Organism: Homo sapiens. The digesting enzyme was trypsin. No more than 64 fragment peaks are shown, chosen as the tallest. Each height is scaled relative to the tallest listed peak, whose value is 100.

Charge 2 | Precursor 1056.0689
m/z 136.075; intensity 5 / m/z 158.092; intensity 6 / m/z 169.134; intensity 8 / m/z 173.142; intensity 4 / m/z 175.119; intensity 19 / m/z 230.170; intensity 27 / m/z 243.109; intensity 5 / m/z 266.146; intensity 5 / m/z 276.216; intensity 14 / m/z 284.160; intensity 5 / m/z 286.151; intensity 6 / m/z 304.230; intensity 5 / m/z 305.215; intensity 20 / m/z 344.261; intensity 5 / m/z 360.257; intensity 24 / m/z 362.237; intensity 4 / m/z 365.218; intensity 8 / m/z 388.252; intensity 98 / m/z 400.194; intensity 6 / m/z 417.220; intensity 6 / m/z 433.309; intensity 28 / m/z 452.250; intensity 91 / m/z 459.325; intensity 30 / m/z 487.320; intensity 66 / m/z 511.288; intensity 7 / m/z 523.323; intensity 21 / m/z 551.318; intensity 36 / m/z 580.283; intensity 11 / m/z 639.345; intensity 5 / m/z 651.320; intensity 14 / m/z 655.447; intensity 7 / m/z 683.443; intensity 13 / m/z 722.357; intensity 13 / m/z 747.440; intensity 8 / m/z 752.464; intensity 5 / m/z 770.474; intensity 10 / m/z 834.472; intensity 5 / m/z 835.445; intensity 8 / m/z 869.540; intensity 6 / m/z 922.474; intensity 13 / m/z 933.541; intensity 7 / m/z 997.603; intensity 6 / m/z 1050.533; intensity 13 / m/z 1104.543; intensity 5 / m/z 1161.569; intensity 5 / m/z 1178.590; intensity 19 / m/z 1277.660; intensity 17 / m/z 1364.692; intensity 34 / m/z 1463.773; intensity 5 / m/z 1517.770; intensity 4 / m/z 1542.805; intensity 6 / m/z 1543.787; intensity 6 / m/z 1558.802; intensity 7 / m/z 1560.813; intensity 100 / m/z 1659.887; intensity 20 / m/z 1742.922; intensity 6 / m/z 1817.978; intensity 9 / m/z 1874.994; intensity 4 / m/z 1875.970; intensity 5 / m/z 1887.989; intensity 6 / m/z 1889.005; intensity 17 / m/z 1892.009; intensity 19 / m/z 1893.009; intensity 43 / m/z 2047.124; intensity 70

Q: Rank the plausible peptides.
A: [TMTpro]-M[Oxidation]VPVSVQQSLAAYNQR
Probability correct: 99%
Not ruled out: -

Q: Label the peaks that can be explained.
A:
175.119 y1
417.220 y3
580.283 y4
651.320 y5
722.357 y6
835.445 y7
922.474 y8
1050.533 y9
1178.590 y10
1277.660 y11
1364.692 y12
1463.773 y13
1560.813 y14
1659.887 y15
452.250 b1
551.318 b2
747.440 b4
834.472 b5
933.541 b6
158.092 y1-NH3
286.151 y2-NH3
400.194 y3-NH3
1161.569 y10-NH3
1542.805 y14-H2O
1543.787 y14-NH3
487.320 b2-CH4SO
683.443 b4-CH4SO
770.474 b5-CH4SO
869.540 b6-CH4SO
997.603 b7-CH4SO
523.323 a2
243.109 internal NQ
284.160 internal PVS
511.288 internal PVSVQ
639.345 internal PVSVQQ
136.075 imm(Y)
305.215 cleaved tag

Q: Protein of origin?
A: Programmed cell death 6-interacting protein (PDCD6IP, Q8WUM4), residues 358 to 373.